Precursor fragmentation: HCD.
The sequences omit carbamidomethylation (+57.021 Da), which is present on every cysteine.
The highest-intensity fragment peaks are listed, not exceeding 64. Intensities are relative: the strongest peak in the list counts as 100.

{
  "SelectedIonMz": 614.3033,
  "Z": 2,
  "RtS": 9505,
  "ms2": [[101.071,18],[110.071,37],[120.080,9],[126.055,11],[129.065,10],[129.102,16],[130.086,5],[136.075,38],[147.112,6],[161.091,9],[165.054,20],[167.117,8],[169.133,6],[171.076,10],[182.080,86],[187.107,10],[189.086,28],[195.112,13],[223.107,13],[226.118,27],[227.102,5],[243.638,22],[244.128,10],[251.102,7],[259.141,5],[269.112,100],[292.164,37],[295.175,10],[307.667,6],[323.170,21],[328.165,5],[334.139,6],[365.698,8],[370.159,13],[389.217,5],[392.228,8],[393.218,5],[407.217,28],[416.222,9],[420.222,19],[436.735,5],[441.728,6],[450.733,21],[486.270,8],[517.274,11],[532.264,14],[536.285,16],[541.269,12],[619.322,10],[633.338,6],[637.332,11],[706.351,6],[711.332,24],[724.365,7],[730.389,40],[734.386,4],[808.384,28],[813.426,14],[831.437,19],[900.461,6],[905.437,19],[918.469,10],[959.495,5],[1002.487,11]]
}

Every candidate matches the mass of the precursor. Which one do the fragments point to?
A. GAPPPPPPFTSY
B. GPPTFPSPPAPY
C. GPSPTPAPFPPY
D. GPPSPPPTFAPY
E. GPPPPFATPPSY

GAPPPPPPFTSY, option A. b and y ions matched in the spectrum: 13 for A, 1 for B, 1 for C, 1 for D and 3 for E.

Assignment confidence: confident
Peak annotations:
m/z 269.112: y2
m/z 182.080: y1
m/z 136.075: imm(Y)
m/z 292.164: internal-PPP
m/z 808.384: y7
m/z 189.086: internal-TS
m/z 226.118: b3
m/z 711.332: y6
m/z 323.170: b4
m/z 905.437: y8
m/z 420.222: b5
m/z 101.071: a2
m/z 536.285: internal-PPPPF
m/z 370.159: y3
m/z 195.112: internal-PP
m/z 1002.487: y9
m/z 517.274: b6
m/z 637.332: internal-PPPPFT
m/z 171.076: internal-TS-H2O
m/z 129.065: b2
m/z 295.175: a4
m/z 120.080: imm(F)
m/z 161.091: internal-TS-CO
m/z 486.270: internal-PPPPP
m/z 167.117: internal-PP-CO
m/z 392.228: a5
m/z 251.102: y2-H2O
m/z 633.338: internal-PPPPPF
m/z 389.217: internal-PPPP
m/z 959.495: b10